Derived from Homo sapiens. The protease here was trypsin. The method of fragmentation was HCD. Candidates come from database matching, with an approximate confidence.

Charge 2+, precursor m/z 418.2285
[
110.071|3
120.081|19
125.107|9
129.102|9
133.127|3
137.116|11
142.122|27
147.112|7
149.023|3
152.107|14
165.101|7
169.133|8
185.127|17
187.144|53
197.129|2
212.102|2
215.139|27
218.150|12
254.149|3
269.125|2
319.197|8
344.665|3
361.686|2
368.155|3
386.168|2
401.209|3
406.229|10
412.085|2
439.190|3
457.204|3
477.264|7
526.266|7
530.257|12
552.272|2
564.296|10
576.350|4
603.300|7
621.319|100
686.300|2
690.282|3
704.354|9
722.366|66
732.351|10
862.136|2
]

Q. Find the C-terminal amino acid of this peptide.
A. Lysine, symbol K.

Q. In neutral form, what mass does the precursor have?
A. 834.442 Da, where the mass equals 2 times (m/z − 1.00728).

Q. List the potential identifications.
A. LTGSASTAK - 0.99

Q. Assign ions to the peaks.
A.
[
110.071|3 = unknown
120.081|19 = unknown
125.107|9 = unknown
129.102|9 = y1-H2O
133.127|3 = unknown
137.116|11 = unknown
142.122|27 = unknown
147.112|7 = y1
149.023|3 = unknown
152.107|14 = unknown
165.101|7 = unknown
169.133|8 = unknown
185.127|17 = unknown
187.144|53 = a2
197.129|2 = b2-H2O
212.102|2 = unknown
215.139|27 = b2
218.150|12 = y2
254.149|3 = b3-H2O
269.125|2 = unknown
319.197|8 = y3
344.665|3 = unknown
361.686|2 = y8²⁺
368.155|3 = unknown
386.168|2 = unknown
401.209|3 = unknown
406.229|10 = y4
412.085|2 = unknown
439.190|3 = unknown
457.204|3 = unknown
477.264|7 = y5
526.266|7 = unknown
530.257|12 = unknown
552.272|2 = unknown
564.296|10 = y6
576.350|4 = unknown
603.300|7 = unknown
621.319|100 = y7
686.300|2 = unknown
690.282|3 = unknown
704.354|9 = y8-H2O
722.366|66 = y8
732.351|10 = unknown
862.136|2 = unknown
]

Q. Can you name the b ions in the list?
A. b2.

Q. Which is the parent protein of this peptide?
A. DNA ligase 1 (LIG1, P18858), residues 414 to 422.

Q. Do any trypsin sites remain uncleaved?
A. None present.

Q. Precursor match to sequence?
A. The theoretical m/z is 418.2296, which gives an error of -2.7 ppm.